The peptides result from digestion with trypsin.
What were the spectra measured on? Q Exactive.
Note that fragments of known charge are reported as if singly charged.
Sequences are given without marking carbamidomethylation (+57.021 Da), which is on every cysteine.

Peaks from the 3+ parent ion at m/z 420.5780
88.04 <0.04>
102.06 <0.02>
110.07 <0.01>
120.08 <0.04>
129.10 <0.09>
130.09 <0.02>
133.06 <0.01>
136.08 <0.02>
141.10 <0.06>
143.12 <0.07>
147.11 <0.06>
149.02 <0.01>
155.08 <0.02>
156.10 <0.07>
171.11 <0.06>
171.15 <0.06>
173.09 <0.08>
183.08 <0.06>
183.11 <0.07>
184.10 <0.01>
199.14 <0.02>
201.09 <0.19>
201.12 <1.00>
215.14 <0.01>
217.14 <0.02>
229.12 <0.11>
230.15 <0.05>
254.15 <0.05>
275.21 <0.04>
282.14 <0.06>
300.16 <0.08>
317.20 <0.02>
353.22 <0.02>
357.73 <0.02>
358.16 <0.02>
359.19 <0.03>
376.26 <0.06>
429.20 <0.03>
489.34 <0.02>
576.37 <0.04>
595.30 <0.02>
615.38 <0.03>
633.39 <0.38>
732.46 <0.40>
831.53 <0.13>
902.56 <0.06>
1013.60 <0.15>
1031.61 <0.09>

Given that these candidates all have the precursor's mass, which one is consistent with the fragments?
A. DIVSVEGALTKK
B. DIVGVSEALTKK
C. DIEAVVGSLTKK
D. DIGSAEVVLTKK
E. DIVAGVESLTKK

Candidate C. Series b and y, matched ions: 6 for A, 6 for B, 14 for C, 6 for D and 7 for E.

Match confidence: 0.99
Ion assignments: 147.11 [y1], 275.21 [y2], 376.26 [y3], 489.34 [y4], 576.37 [y5], 633.39 [y6], 317.20 [y6 2+], 732.46 [y7], 831.53 [y8], 902.56 [y9], 1031.61 [y10], 229.12 [b2], 358.16 [b3], 429.20 [b4], 129.10 [y1-H2O], 130.09 [y1-NH3], 615.38 [y6-H2O], 357.73 [y7-H2O 2+], 1013.60 [y10-H2O], 88.04 [a1], 201.12 [a2], 143.12 [internal-AV-CO], 171.11 [internal-AV], 171.15 [internal-VV-CO], 173.09 [internal-EA-CO], 183.08 [internal-EA-H2O], 199.14 [internal-VV], 201.09 [internal-EA], 215.14 [internal-LT], 230.15 [internal-TK], 282.14 [internal-EAV-H2O], 300.16 [internal-EAV], 359.19 [internal-GSLT], 102.06 [imm. E]